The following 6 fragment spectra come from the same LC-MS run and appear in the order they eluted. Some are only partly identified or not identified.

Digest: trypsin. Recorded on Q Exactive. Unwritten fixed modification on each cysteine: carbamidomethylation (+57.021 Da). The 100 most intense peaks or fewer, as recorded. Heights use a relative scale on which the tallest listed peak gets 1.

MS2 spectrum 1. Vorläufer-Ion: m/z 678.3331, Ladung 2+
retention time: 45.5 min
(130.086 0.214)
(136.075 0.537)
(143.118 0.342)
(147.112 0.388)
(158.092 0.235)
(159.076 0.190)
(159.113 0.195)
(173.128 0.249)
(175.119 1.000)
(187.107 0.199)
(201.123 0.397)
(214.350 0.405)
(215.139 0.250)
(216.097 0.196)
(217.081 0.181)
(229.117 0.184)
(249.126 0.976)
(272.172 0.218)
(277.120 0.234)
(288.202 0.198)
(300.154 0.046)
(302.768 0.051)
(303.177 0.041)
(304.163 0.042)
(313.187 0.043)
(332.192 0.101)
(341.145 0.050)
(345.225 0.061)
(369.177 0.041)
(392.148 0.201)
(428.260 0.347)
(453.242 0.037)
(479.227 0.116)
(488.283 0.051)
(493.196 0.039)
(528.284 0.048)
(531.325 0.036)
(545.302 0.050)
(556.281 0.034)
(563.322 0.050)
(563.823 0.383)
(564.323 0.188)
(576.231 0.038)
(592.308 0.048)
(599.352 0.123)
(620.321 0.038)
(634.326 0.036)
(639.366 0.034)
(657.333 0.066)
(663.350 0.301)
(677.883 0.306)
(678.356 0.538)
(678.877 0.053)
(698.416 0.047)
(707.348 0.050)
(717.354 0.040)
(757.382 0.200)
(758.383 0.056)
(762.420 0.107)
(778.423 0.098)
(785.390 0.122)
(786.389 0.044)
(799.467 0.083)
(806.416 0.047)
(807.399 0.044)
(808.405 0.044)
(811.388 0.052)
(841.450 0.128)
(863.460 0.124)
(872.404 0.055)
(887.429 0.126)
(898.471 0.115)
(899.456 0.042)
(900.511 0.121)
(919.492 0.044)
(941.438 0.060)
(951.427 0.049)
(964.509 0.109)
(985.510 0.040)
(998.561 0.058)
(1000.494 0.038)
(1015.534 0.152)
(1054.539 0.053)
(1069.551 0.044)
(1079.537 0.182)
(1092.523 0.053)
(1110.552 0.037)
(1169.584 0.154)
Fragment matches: [(147.11, "y1"), (332.19, "y3"), (479.23, "y4"), (592.31, "y5"), (663.35, "y6"), (762.42, "y7"), (863.46, "y8"), (964.51, "y9"), (1079.54, "y10"), (277.12, "b2"), (392.15, "b3"), (493.20, "b4"), (130.09, "y1-NH3"), (201.12, "y2-NH3"), (599.35, "y6-CH4SO"), (698.42, "y7-CH4SO"), (799.47, "y8-CH4SO"), (900.51, "y9-CH4SO"), (1015.53, "y10-CH4SO"), (576.23, "b5-H2O"), (249.13, "a2")]
Rank 1: M(diox)LDTTVALM(ox)NAK, probability 80%

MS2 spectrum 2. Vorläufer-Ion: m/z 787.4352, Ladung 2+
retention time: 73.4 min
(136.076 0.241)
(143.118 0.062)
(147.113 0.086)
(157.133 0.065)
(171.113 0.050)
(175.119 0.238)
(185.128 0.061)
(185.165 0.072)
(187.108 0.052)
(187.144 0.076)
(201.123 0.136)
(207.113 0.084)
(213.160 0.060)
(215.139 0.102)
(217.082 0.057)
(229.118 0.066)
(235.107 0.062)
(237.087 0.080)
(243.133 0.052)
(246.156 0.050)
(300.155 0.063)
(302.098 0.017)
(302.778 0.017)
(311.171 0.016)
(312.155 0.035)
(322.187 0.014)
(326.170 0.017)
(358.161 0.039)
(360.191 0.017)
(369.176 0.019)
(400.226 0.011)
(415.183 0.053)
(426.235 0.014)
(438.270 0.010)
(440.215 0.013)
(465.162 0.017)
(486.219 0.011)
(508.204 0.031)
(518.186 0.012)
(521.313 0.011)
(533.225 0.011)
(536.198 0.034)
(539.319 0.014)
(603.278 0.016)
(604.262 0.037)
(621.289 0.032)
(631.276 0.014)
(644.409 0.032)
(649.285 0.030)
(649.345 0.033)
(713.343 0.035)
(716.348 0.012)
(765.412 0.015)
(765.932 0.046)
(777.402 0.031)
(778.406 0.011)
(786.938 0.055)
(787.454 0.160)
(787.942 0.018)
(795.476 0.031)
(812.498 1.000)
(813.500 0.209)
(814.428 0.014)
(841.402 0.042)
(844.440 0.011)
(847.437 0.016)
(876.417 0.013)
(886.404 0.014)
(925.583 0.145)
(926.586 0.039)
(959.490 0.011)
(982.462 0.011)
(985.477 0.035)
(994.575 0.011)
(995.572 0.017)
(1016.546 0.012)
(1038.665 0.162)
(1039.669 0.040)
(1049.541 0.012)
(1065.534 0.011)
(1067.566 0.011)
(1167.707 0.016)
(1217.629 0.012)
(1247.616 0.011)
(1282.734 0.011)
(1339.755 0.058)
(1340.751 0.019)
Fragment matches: [(175.12, "y1"), (644.41, "y6"), (812.50, "y8"), (925.58, "y9"), (1038.67, "y10"), (1167.71, "y11"), (1282.73, "y12"), (1339.76, "y13"), (235.11, "b2"), (536.20, "b5"), (649.29, "b6"), (795.48, "y8-NH3"), (518.19, "b5-H2O"), (631.28, "b6-H2O"), (841.40, "b8-H2O"), (207.11, "a2"), (508.20, "a5"), (621.29, "a6"), (185.17, "internal IV-CO"), (201.12, "internal SI"), (213.16, "internal IV"), (215.14, "internal EL-CO"), (243.13, "internal EL"), (302.10, "internal GN(deam)E"), (358.16, "internal N(deam)EL"), (415.18, "internal GN(deam)EL"), (426.24, "internal PAGSI"), (465.16, "internal YGN(deam)E"), (539.32, "internal PAGSII"), (136.08, "imm(Y)"), (813.50, "y8+i"), (926.59, "y9+i"), (1039.67, "y10+i"), (1340.75, "y13+i")]
Rank 1: AYGN(deam)ELIPAGSIIVR, probability 99%

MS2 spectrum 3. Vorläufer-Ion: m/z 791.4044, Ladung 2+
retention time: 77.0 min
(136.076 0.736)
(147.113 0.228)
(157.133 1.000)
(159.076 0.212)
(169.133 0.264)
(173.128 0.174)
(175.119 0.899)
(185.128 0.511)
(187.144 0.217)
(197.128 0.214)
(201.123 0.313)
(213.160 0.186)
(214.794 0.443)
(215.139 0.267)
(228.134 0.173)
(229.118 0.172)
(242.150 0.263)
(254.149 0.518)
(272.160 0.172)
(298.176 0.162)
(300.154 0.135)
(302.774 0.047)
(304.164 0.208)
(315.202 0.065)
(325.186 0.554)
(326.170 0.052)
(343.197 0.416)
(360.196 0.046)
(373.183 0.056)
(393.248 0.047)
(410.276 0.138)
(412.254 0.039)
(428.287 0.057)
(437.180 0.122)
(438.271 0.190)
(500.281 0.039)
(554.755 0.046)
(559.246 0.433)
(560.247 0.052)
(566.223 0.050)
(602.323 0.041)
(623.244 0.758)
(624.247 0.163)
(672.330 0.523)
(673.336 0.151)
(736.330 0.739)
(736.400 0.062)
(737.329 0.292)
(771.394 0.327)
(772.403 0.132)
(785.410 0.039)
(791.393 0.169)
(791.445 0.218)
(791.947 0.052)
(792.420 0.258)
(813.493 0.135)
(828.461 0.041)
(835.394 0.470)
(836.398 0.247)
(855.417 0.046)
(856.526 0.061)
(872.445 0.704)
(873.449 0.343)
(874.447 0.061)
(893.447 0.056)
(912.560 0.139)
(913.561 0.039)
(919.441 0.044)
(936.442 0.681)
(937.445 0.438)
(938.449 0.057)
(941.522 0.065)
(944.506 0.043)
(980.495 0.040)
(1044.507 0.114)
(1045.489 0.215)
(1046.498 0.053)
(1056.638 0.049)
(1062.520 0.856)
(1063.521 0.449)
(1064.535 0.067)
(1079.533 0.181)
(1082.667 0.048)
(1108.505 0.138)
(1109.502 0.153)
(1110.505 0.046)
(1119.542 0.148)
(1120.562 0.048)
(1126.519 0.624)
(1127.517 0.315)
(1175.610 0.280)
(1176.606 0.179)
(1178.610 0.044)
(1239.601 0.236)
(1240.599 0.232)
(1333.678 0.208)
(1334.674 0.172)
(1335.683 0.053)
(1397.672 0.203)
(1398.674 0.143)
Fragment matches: [(175.12, "y1"), (437.18, "y3"), (566.22, "y4"), (623.24, "y5"), (736.33, "y6"), (835.39, "y7"), (936.44, "y8"), (1126.52, "y9"), (1239.60, "y10"), (1397.67, "y12"), (185.13, "b2"), (242.15, "b3"), (343.20, "b4"), (373.18, "y3-CH4SO"), (559.25, "y5-CH4SO"), (672.33, "y6-CH4SO"), (771.39, "y7-CH4SO"), (872.45, "y8-CH4SO"), (1062.52, "y9-CH4SO"), (1108.51, "y9-H2O"), (554.76, "y9-H2O^2"), (1175.61, "y10-CH4SO"), (1333.68, "y12-CH4SO"), (325.19, "b4-H2O"), (438.27, "b5-H2O"), (828.46, "b8-H2O"), (157.13, "a2"), (315.20, "a4"), (159.08, "internal GT"), (173.13, "internal TV-CO"), (187.14, "internal TL-CO"), (197.13, "internal TL-H2O"), (201.12, "internal TV"), (213.16, "internal VL"), (215.14, "internal TL"), (254.15, "internal IGT-H2O"), (272.16, "internal IGT"), (300.15, "internal LGE"), (304.16, "internal LW(kyn)"), (560.25, "y5-CH4SO+i"), (624.25, "y5+i"), (673.34, "y6-CH4SO+i"), (737.33, "y6+i"), (772.40, "y7-CH4SO+i"), (836.40, "y7+i"), (873.45, "y8-CH4SO+i"), (874.45, "y8-CH4SO+2i"), (937.45, "y8+i"), (938.45, "y8+2i"), (1063.52, "y9-CH4SO+i"), (1109.50, "y9-H2O+i"), (1110.51, "y9-H2O+2i"), (1127.52, "y9+i"), (1176.61, "y10-CH4SO+i"), (1240.60, "y10+i"), (1334.67, "y12-CH4SO+i"), (1335.68, "y12-CH4SO+2i"), (1398.67, "y12+i")]
Rank 1: AIGTLW(kyn)TVLGEM(ox)DR, probability 90%

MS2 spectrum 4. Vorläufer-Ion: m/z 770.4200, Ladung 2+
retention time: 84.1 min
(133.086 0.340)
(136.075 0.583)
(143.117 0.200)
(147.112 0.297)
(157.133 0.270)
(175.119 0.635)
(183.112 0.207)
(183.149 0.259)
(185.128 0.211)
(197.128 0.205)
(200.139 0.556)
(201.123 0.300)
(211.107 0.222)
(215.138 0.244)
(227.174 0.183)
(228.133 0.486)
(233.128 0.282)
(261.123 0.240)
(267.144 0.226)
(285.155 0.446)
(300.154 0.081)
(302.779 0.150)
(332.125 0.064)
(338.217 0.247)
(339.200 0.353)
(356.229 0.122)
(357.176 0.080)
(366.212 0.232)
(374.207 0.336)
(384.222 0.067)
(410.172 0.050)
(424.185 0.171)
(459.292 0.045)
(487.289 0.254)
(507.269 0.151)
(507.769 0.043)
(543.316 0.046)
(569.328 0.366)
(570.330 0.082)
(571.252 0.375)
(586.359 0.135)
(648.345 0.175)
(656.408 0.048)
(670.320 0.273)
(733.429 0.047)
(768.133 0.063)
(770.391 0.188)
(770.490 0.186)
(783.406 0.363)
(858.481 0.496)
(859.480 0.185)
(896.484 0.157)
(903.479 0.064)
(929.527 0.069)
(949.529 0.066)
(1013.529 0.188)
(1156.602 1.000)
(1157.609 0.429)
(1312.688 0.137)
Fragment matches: [(147.11, "y1"), (424.19, "y3"), (571.25, "y4"), (670.32, "y5"), (783.41, "y6"), (896.48, "y7"), (1156.60, "y9"), (1312.69, "y11"), (228.13, "b2"), (285.16, "b3"), (384.22, "b4"), (211.11, "b2-NH3"), (267.14, "b3-H2O"), (366.21, "b4-H2O"), (200.14, "a2"), (356.23, "a4"), (197.13, "internal VP"), (227.17, "internal II"), (233.13, "internal PY-CO"), (261.12, "internal PY"), (374.21, "internal PYI"), (410.17, "internal VFM(diox)"), (487.29, "internal PYII"), (586.36, "internal PYIIV"), (733.43, "internal PYIIVF"), (136.08, "imm(Y)"), (1157.61, "y9+i")]
Rank 1: QVGVPYIIVFM(diox)NK, probability 90%

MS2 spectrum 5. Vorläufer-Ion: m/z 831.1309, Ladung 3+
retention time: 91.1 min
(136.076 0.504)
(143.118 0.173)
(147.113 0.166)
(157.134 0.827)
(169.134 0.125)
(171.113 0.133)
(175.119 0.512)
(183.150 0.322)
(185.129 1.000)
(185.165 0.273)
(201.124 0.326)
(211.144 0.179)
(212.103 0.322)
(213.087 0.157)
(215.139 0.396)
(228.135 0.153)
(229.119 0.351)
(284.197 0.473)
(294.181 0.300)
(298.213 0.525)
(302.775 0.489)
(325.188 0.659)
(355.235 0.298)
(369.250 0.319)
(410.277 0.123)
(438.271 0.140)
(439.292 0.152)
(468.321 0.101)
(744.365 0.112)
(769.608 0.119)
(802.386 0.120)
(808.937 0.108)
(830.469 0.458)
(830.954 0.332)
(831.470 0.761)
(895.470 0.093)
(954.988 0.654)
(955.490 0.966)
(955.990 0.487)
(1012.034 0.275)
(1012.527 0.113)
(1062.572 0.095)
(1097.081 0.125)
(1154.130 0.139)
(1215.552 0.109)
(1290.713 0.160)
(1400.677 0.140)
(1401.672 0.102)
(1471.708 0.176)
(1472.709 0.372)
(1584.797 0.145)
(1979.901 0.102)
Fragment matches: [(147.11, "y1"), (294.18, "y2"), (744.37, "y6"), (1215.55, "y11"), (1400.68, "y13"), (1471.71, "y14"), (1584.80, "y15"), (954.99, "y18^2"), (185.13, "b2"), (298.21, "b3"), (369.25, "b4"), (468.32, "b5"), (157.13, "a2"), (284.20, "internal LAV"), (325.19, "internal LPN"), (355.24, "internal LIAG"), (438.27, "internal LPNL"), (136.08, "imm(Y)"), (955.49, "y18^2+i"), (955.99, "y18^2+2i"), (1401.67, "y13+i"), (1472.71, "y14+i")]
Rank 1: AILAVLPNLIAGKDVAEGTGYEFK at M+2, probability 75% / AILAVLPN(deam)LIAGKDVAEGTGYEFK at M+1, probability 20%

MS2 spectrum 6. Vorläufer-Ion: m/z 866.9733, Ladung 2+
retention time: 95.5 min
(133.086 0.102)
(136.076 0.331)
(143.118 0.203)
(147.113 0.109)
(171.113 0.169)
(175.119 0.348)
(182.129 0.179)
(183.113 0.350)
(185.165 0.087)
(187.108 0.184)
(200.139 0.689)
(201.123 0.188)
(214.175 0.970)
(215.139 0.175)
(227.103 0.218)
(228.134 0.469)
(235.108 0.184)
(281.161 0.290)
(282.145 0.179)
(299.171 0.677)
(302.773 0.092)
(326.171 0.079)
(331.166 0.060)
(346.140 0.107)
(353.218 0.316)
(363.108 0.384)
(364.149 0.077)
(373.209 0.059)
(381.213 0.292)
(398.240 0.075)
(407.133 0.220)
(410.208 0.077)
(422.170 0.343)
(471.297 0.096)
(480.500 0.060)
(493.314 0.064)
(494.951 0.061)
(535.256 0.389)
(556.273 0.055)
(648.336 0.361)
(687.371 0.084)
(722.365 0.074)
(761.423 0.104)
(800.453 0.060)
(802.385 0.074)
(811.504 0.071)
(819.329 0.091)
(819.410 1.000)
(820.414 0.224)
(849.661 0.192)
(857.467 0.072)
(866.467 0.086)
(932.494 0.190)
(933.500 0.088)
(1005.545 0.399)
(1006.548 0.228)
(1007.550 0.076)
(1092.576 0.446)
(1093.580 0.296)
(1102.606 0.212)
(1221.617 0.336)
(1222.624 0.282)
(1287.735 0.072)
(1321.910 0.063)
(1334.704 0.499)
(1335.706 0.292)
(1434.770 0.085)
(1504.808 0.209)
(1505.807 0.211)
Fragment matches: [(147.11, "y1"), (422.17, "y3"), (535.26, "y4"), (648.34, "y5"), (761.42, "y6"), (1005.55, "y8"), (1092.58, "y9"), (1221.62, "y10"), (1334.70, "y11"), (1504.81, "y13"), (228.13, "b2"), (299.17, "b3"), (398.24, "b4"), (281.16, "b3-H2O"), (282.15, "b3-NH3"), (381.21, "b4-NH3"), (493.31, "b5-H2O"), (200.14, "a2"), (857.47, "p-H2O^2"), (866.47, "p^2"), (143.12, "internal VA-CO"), (171.11, "internal VA"), (471.30, "internal PFIL"), (1006.55, "y8+i"), (1007.55, "y8+2i"), (1093.58, "y9+i"), (1222.62, "y10+i"), (1335.71, "y11+i"), (1505.81, "y13+i")]
Rank 1: QVAVLESPFILLCDK at M+1, probability 99%